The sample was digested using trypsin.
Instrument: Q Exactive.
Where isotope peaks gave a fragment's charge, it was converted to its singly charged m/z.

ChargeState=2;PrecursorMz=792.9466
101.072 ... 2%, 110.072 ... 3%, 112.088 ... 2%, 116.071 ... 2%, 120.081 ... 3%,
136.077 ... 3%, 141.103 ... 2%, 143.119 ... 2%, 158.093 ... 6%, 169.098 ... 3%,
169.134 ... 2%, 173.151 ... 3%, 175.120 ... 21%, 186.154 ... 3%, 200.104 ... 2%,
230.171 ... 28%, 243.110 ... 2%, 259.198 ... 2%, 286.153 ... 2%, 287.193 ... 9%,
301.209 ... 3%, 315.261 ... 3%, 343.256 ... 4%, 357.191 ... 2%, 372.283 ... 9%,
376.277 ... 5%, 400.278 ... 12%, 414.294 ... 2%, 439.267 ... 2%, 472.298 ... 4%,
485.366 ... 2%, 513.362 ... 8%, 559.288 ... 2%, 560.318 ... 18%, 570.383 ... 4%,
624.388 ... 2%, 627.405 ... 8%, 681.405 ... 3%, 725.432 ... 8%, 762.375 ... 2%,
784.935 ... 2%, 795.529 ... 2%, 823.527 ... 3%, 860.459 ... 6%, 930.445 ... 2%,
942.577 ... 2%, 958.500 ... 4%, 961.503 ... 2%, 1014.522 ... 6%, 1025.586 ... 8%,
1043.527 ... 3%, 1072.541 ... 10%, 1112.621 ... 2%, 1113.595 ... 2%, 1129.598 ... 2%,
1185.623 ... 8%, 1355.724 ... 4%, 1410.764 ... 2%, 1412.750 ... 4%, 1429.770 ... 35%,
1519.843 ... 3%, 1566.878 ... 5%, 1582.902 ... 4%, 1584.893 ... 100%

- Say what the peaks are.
  y1 +R: 175.120
y5: 560.318
y7 +SD: 762.375
y9 +PV: 958.500
y11 +GG: 1072.541
y12 +L: 1185.623
b1 +[TMT6plex]-G: 287.193
b2 +I: 400.278
b3 +L: 513.362
b4 +G: 570.383
b5 +G: 627.405
b7 +PV: 823.527
b9 +SD: 1025.586
b10 +S: 1112.621
y1-NH3: 158.093
y2-NH3: 286.153
y3-NH3: 357.191
a1: 259.198
a2: 372.283
a3: 485.366
a7: 795.529
prec: 1584.893
imm. Q: 101.072
imm. R-NH3: 112.088
whole tag: 230.171

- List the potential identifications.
  1. [TMT6plex]-GILGGPVSDSVAQR - 99%

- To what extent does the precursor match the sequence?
  The expected m/z is 792.9490, making the error -3.0 ppm.

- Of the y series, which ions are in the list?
  y1, y5, y7, y9, y11 and y12.

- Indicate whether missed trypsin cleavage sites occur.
  Missed sites: 0.

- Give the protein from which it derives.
  SCP2 domain-containing protein (H16_A0447, Q0KEH4), residues 151 to 164 (not unique: other genes encoding it, 1).